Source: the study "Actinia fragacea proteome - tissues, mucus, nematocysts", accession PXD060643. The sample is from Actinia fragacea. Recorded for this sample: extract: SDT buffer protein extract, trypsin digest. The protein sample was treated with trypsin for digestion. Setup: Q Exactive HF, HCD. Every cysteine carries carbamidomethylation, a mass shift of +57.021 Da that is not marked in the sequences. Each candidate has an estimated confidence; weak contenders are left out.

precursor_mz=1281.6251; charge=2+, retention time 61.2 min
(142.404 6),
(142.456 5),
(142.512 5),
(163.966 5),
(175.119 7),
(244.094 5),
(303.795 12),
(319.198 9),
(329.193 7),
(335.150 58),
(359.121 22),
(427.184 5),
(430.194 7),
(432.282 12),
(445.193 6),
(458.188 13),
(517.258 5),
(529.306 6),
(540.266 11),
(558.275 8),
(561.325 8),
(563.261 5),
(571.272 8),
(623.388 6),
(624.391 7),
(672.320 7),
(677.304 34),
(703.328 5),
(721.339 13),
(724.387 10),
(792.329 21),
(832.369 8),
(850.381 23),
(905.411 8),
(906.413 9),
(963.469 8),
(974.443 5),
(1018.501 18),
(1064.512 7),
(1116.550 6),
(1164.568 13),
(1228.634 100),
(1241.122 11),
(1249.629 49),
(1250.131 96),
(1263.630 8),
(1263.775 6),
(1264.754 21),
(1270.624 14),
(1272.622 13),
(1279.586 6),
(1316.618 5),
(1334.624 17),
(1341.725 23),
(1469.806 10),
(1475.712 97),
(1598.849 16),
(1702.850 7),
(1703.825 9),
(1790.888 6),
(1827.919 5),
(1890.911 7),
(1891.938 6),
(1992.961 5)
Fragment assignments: 175.119 y1+, 335.150 y2+, 359.121 internal NDE, 458.188 internal DNLD, 563.261 y4+, 677.304 y5+, 792.329 y6+, 905.411 y7+, 906.413 y7+ isotope, 1018.501 y8+, 1116.550 y19++, 1228.634 y10+, 1249.629 precursor-CH4SO++, 1250.131 precursor-CH4SO++ isotope, 1270.624 b13-CH4SO+, 1272.622 precursor-H2O++, 1316.618 b13-H2O+, 1334.624 b13+, 1341.725 y11+, 1469.806 y12+, 1598.849 y13+, 1827.919 y15+
Rank 1: ASTAGSLM[+15.9949]NDEKLPILIDNLDCR
P(correct): 90%
Next best: none
Elemental formula: C106H180N30O39S2 | Calculated mass: 2561.2465 Da | Share of listed intensity explained: 56% | Cleavages seen: 13 of 22 | Precursor neutral mass: 2561.236 Da